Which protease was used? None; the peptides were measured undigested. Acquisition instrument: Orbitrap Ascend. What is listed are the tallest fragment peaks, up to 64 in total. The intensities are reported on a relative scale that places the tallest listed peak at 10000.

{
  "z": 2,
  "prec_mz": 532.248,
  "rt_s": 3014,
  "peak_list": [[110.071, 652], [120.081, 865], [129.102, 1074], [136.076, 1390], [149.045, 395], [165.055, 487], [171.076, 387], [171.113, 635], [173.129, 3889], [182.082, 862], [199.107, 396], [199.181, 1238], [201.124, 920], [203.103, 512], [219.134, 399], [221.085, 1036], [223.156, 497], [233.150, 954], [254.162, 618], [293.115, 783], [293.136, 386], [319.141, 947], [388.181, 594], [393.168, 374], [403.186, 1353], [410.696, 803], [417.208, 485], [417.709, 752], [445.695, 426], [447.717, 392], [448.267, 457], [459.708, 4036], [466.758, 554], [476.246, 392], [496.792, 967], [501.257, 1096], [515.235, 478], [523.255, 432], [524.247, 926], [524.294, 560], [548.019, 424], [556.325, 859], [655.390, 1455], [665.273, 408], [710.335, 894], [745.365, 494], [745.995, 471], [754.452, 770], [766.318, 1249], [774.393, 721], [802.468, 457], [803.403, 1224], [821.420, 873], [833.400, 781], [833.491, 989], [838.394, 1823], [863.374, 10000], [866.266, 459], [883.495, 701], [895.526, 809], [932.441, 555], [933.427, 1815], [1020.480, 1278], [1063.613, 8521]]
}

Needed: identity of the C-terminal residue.
Y (tyrosine).

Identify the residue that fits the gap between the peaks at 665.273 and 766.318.
gap=101.045; residue=threonine (T); residue mass=101.048

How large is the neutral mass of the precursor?
From (m/z − 1.00728) × 2 we get 1062.481 Da.

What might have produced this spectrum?
#1 SIPTNTMHY | confident

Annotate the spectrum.
ion	m/z
imm H	110.071
imm Y	136.076
a2	173.129
y1	182.082
b2	201.124
y2	319.141
y5	665.273
y6	766.318
y7	863.374

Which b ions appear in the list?
b2.

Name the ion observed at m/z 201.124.
At m/z 201.124 the ion is b2, which denotes the first 2 residues (SI), charge 1+.

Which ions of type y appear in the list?
y1, y2, y5, y6 and y7.

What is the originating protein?
Histone-arginine methyltransferase CARM1 (CARM1, Q86X55), residues 598 to 606.